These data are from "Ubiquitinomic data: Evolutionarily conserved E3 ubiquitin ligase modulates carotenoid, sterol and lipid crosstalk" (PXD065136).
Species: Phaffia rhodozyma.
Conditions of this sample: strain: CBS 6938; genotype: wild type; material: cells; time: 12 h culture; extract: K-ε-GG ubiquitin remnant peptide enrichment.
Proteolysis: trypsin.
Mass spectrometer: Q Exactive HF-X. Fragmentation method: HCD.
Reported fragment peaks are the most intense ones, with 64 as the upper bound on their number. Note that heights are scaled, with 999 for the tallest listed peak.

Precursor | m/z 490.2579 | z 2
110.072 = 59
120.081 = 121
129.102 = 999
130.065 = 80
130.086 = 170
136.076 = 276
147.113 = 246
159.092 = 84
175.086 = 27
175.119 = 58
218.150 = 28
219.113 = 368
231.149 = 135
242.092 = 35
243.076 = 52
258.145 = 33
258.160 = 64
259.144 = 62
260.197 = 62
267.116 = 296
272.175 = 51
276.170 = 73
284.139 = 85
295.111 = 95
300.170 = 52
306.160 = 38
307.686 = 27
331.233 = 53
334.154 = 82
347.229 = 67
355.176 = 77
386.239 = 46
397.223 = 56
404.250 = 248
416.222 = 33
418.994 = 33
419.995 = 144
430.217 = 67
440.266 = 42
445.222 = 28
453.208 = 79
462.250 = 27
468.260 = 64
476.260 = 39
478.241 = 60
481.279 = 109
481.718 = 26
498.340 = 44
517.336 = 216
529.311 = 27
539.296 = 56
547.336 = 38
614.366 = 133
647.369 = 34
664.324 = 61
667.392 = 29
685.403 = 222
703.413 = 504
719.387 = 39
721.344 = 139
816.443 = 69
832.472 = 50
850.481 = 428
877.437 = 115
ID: YMAPWIAK - firm, 99%
Formula: C48H70N10O10S
Mass error: +1.6 ppm
Intensity explained: 40%
Bond coverage: 6 of 7
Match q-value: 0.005
Protein match: Ferrochelatase (A0A0F7SFW2)
Neutral mass: 978.501 Da
Residues whose order the peaks leave open: P4-W5
Explained peaks: y1-H2O (129.102) | y1-NH3 (130.086) | immonium Y (136.076) | y1 (147.113) | immonium W (159.092) | y2 (218.150) | a2 (267.116) | b2 (295.111) | y5++ (307.686) | y3 (331.233) | int(APW) (355.176) | int(PWI) (397.223) | int(APWI) (468.260) | y5 (614.366) | y6 (685.403) | y7 (816.443)
Likely also present: KFWLGSLK (2+, m/z 489.79): y2 (260.197) | b2 (276.170) | y3 (347.229) | y4 (404.250) | b3 (462.250) | y5 (517.336) | y6 (703.413) | b6 (719.387) | b7 (832.472) | y7 (850.481)